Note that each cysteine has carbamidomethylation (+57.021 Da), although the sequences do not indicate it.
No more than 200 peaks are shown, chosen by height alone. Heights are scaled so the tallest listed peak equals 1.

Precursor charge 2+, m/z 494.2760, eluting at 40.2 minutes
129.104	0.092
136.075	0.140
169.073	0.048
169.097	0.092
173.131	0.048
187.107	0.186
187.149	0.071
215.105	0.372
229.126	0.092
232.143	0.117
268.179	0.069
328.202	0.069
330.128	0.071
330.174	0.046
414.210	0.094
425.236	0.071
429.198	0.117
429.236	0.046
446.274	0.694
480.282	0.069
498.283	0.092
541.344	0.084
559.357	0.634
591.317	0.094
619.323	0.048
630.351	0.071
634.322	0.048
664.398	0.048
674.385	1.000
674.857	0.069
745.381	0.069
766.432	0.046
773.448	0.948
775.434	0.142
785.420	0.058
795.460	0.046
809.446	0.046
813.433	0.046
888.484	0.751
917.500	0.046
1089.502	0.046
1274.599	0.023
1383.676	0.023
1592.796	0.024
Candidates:
1) VDVDITIGR | 99%
Modified residues: none | Error: -2.2 ppm | Explained intensity: 72% | Stretches of unproven order: T6-I7
Interpreted peaks: 232.143 is y2, 446.274 is y4, 559.357 is y5, 674.385 is y6, 773.448 is y7, 888.484 is y8, 215.105 is b2, 429.198 is b4, 813.433 is b8, 328.202 is y3-NH3, 541.344 is y5-H2O, 187.107 is a2, 330.128 is int DVD, 429.236 is int VDIT

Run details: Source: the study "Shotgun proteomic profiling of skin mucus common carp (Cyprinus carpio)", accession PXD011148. The sample was sourced from Cyprinus carpio. Sample details: material: skin mucus; treatment: non-exposed control; group: non-exposed control. Enzyme used for proteolysis: trypsin. Instrument: TripleTOF 5600.